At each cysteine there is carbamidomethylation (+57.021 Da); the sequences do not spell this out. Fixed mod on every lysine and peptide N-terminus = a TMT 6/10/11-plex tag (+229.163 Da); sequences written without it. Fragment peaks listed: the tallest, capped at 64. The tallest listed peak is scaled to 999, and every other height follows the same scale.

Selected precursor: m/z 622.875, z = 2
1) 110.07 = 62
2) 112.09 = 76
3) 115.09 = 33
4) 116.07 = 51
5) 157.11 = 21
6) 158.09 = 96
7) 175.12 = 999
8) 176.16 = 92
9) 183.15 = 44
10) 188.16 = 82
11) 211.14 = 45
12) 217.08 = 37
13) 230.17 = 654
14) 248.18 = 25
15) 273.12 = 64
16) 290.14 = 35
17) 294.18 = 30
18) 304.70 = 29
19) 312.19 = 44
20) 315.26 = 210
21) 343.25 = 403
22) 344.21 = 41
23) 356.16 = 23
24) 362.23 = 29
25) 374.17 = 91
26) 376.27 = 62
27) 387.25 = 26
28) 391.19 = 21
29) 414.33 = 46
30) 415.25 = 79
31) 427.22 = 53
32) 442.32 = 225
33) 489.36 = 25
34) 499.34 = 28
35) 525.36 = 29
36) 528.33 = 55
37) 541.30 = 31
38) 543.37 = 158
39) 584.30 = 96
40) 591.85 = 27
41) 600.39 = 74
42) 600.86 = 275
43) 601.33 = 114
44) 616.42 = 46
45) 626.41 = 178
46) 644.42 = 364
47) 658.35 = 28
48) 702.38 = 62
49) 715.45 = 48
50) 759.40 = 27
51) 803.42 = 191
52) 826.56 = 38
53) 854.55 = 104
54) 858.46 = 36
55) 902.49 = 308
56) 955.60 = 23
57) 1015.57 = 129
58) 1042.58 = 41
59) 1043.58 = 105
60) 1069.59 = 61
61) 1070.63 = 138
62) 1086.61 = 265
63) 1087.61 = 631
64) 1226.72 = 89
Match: LVTTPLTDR (99%)
PTMs: only the fixed ones
Elemental formula: C52[13C]4H98N13[15N]O17
Explained intensity: 66%
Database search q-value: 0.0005
Protein's organism: Nematostella vectensis
Measured neutral mass: 1243.735 Da
Ion assignments:
1) 110.07 = 62 "?"
2) 112.09 = 76 "immonium R-NH3"
3) 115.09 = 33 "?"
4) 116.07 = 51 "?"
5) 157.11 = 21 "y(1)-H2O"
6) 158.09 = 96 "y(1)-NH3"
7) 175.12 = 999 "y(1)"
8) 176.16 = 92 "?"
9) 183.15 = 44 "internal PL-CO"
10) 188.16 = 82 "?"
11) 211.14 = 45 "internal PL"
12) 217.08 = 37 "internal TD"
13) 230.17 = 654 "tag ion"
14) 248.18 = 25 "?"
15) 273.12 = 64 "y(2)-NH3"
16) 290.14 = 35 "y(2)"
17) 294.18 = 30 "internal TPL-H2O"
18) 304.70 = 29 "?"
19) 312.19 = 44 "internal TPL"
20) 315.26 = 210 "a(1)"
21) 343.25 = 403 "b(1)"
22) 344.21 = 41 "?"
23) 356.16 = 23 "?"
24) 362.23 = 29 "?"
25) 374.17 = 91 "y(3)-NH3"
26) 376.27 = 62 "?"
27) 387.25 = 26 "?"
28) 391.19 = 21 "y(3)"
29) 414.33 = 46 "a(2)"
30) 415.25 = 79 "?"
31) 427.22 = 53 "internal PLTD"
32) 442.32 = 225 "b(2)"
33) 489.36 = 25 "?"
34) 499.34 = 28 "?"
35) 525.36 = 29 "b(3)-H2O"
36) 528.33 = 55 "?"
37) 541.30 = 31 "?"
38) 543.37 = 158 "b(3)"
39) 584.30 = 96 "y(5)-NH3"
40) 591.85 = 27 "?"
41) 600.39 = 74 "?"
42) 600.86 = 275 "?"
43) 601.33 = 114 "y(5)"
44) 616.42 = 46 "a(4)"
45) 626.41 = 178 "b(4)-H2O"
46) 644.42 = 364 "b(4)"
47) 658.35 = 28 "?"
48) 702.38 = 62 "y(6)"
49) 715.45 = 48 "?"
50) 759.40 = 27 "?"
51) 803.42 = 191 "y(7)"
52) 826.56 = 38 "a(6)"
53) 854.55 = 104 "b(6)"
54) 858.46 = 36 "?"
55) 902.49 = 308 "y(8)"
56) 955.60 = 23 "b(7)"
57) 1015.57 = 129 "?"
58) 1042.58 = 41 "?"
59) 1043.58 = 105 "?"
60) 1069.59 = 61 "?"
61) 1070.63 = 138 "b(8)"
62) 1086.61 = 265 "?"
63) 1087.61 = 631 "?"
64) 1226.72 = 89 "?"

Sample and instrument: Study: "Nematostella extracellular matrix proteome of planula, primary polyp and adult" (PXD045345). The sample was prepared from Nematostella vectensis. Proteins were subjected to digestion with trypsin. Recorded on Q Exactive.